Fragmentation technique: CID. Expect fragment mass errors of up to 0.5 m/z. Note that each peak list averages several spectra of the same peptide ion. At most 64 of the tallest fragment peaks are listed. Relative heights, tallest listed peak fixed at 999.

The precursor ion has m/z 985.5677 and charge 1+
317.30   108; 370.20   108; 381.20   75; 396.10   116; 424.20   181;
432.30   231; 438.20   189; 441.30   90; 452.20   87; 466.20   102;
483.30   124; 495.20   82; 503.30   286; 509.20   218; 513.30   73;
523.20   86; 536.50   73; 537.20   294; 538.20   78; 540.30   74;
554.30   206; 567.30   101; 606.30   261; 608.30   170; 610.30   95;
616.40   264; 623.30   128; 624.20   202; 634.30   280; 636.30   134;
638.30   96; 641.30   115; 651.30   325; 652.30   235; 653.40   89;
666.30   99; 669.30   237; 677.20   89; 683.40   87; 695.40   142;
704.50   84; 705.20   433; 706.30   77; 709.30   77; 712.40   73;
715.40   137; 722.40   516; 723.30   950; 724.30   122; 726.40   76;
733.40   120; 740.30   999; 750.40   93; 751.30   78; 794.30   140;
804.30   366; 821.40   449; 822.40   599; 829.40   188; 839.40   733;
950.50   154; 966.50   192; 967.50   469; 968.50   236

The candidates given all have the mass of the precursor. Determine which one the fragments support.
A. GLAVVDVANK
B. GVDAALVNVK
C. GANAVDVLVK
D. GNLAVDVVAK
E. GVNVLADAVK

It is E, GVNVLADAVK. Ion types: b and y; matched: 1 for A, 3 for B, 2 for C, 3 for D and 12 for E.

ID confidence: confident
Fragment assignments: 370.20 -> b4 | 432.30 -> y4 | 483.30 -> b5 | 503.30 -> y5 | 554.30 -> b6 | 616.40 -> y6 | 641.30 -> a7 | 651.30 -> b7-H2O | 669.30 -> b7 | 712.40 -> a8 | 715.40 -> y7 | 722.40 -> b8-H2O | 723.30 -> b8-NH3 | 724.30 -> b8-NH3 M+1 | 740.30 -> b8 | 821.40 -> b9-H2O | 822.40 -> b9-NH3 | 829.40 -> y8 | 839.40 -> b9 | 967.50 -> prec-H2O